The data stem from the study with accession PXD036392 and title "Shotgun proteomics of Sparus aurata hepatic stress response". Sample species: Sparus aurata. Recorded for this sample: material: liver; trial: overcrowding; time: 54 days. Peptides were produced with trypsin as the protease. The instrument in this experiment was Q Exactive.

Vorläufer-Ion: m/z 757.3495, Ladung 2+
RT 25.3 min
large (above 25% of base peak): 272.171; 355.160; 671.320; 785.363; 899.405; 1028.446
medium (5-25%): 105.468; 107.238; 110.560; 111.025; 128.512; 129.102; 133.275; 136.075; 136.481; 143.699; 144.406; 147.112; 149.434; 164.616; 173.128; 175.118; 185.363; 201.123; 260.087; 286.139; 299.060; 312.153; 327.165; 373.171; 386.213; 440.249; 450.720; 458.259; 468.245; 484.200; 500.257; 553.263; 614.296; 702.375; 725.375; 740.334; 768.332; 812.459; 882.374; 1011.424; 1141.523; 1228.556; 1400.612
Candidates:
- IGDSLENNGNNNPR, firm
Modified residues: none
Monoisotopic mass: 1512.6917 Da
Error: -4.8 ppm
Intensity explained: 70%
Bonds covered: 12 of 13
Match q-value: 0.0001
Measured neutral mass: 1512.684 Da
Identified fragments:
ion	m/z
y8	899.405
y9	1028.446
y2	272.171
y6	671.320
y7	785.363
b4-18	355.160
b4	373.171
y9-17	1011.424
b3	286.139
y4	500.257
y8-17	882.374
y5	614.296
y3	386.213
int. SL-28	173.128
int. GDS	260.087
y11	1228.556
y7-17	768.332
y10	1141.523
int. SL	201.123
y1	175.118
y13	1400.612
b5-18	468.245